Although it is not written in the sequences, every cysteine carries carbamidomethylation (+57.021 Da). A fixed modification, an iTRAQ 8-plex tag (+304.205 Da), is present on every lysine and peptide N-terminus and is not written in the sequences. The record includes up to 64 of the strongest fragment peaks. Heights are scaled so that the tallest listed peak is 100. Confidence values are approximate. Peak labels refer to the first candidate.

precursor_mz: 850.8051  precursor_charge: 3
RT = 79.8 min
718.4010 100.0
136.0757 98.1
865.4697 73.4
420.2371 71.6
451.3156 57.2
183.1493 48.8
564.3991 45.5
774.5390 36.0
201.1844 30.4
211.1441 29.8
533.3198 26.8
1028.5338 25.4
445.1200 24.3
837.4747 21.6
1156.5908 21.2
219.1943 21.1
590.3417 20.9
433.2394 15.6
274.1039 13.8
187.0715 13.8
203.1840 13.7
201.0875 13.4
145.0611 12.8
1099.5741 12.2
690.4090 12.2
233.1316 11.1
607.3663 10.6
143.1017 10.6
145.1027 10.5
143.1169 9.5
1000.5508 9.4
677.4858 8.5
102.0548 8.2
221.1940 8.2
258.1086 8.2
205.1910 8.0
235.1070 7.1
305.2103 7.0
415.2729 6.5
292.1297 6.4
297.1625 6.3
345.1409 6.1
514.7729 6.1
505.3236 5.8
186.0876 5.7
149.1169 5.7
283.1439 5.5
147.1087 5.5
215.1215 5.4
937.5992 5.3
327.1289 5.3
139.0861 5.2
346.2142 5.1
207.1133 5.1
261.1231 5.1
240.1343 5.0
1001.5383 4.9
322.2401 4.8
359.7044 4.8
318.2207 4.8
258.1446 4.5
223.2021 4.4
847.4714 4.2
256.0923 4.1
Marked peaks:
451.3156,y1 +K
564.3991,y2 +I
677.4858,y3 +I
774.5390,y4 +P
937.5992,y5 +Y
420.2371,b1 +D
533.3198,b2 +L
590.3417,b3 +G
718.4010,b4 +Q
865.4697,b5 +F
1028.5338,b6 +Y
1099.5741,b7 +A
1156.5908,b8 +G
1000.5508,y16-H2O++
847.4714,b5-H2O
505.3236,a2
690.4090,a4
837.4747,a5
145.0611,SG internal
183.1493,PI-CO internal
186.0876,GQ internal
187.0715,GE internal
201.0875,EA internal
207.1133,YA-CO internal
211.1441,PI internal
233.1316,YP-CO internal
235.1070,YA internal
240.1343,GLS-H2O internal
256.0923,SGE-H2O internal
258.1086,GEA internal
258.1446,GLS internal
261.1231,YP internal
274.1039,SGE internal
292.1297,YAG internal
345.1409,SGEA internal
102.0548,imm(E)
136.0757,imm(Y)
305.2103,whole tag
Proposed peptides: {"DLGQFYAGLSGEAYPIIK": 0.99}
Formula: C105[13C]14H184N26[15N]2O33; Protein: RCG25289 (Epm2aip1, A6I3J2); Position in protein: 525-542; Neutral mass: 2549.393 Da; Order not fixed by the main ion series: L9-A13

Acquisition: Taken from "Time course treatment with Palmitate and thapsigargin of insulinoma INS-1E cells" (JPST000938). Organism(s): Rattus rattus. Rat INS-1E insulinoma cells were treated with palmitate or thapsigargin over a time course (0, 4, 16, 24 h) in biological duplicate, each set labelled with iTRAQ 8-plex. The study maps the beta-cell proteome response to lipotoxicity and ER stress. The proteins were cleaved with trypsin. The spectra come from LTQ Orbitrap Velos, and fragmentation was by HCD.